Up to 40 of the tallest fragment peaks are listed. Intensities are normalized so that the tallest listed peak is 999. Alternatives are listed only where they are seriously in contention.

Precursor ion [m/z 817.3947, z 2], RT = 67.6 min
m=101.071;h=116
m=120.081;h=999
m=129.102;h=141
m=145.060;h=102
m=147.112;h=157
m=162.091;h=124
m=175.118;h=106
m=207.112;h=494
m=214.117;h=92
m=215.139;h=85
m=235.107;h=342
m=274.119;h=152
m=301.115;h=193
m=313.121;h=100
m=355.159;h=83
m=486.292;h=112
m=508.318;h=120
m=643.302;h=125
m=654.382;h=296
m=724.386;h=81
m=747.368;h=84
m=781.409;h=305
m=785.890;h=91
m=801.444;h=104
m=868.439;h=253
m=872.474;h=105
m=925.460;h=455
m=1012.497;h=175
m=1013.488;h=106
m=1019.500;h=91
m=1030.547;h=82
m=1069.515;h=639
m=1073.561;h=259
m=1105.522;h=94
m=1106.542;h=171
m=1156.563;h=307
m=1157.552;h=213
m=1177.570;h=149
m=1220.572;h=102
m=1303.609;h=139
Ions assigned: {"175.118": "y1 +R", "1073.561": "y9", "1220.572": "y10 +M(ox)", "301.115": "b3 +DGQ", "145.060": "a2", "101.071": "Imm-Q"}
Match: DGQLM(ox)GQDEVEKLR
Assignment confidence: fairly confident
Alternatives: none
PTMs: oxidation on M5 | Calculated monoisotopic mass: 1632.7777 Da | Precursor mass error: -1.8 ppm | Backbone bonds with an ion: 4 of 13 | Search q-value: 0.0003 | From protein: Chaperone protein Skp (skp, Q9KPW1) | Protein positions: 80-93 | Taxon: Vibrio cholerae

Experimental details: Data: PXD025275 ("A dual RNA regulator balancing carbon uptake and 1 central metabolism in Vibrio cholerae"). This one is from Vibrio cholerae O1 biovar El Tor str. N16961. Sample details: material: cell lysate immunoprecipitate; genotype: wild type with empty vector control; treatment: anti-FLAG pull-down; medium: LB; time: mid-log phase. The protease here was trypsin. Tandem mass spectra were obtained on Q Exactive Plus by means of HCD fragmentation.